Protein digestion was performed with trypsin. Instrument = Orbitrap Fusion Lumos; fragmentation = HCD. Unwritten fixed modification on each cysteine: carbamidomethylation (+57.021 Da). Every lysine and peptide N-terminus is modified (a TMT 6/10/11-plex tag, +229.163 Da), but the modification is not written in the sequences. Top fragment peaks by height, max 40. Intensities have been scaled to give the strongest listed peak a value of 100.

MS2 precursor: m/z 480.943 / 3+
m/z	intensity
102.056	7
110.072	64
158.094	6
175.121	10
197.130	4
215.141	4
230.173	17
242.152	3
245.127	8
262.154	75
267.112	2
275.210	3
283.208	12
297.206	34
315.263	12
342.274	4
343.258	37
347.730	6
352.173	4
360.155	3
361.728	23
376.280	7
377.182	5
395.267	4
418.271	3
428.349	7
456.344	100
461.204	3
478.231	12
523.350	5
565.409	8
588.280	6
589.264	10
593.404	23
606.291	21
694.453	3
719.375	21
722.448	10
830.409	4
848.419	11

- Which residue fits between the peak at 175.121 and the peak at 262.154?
  Spacing 87.033 -> serine (S), residue mass 87.032.

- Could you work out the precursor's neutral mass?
  M = (m/z − 1.00728) × 3 = 1439.807 Da.

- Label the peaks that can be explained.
  102.056: immonium E
110.072: immonium H
158.094: y1-NH3
175.121: y1
230.173: intact tag
242.152: internal LQ
245.127: y2-NH3
262.154: y2
267.112: internal HE
297.206: b3++
315.263: a1
343.258: b1
360.155: y3-NH3
361.728: b4++
377.182: y3
418.271: b5++
428.349: a2
456.344: b2
461.204: y4-NH3
478.231: y4
565.409: a3
588.280: y5-H2O
589.264: y5-NH3
593.404: b3
606.291: y5
694.453: a4
719.375: y6
722.448: b4
830.409: y7-H2O
848.419: y7

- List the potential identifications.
  ILHELQTDSR
How sure: high, 99%

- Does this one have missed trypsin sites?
  It has none.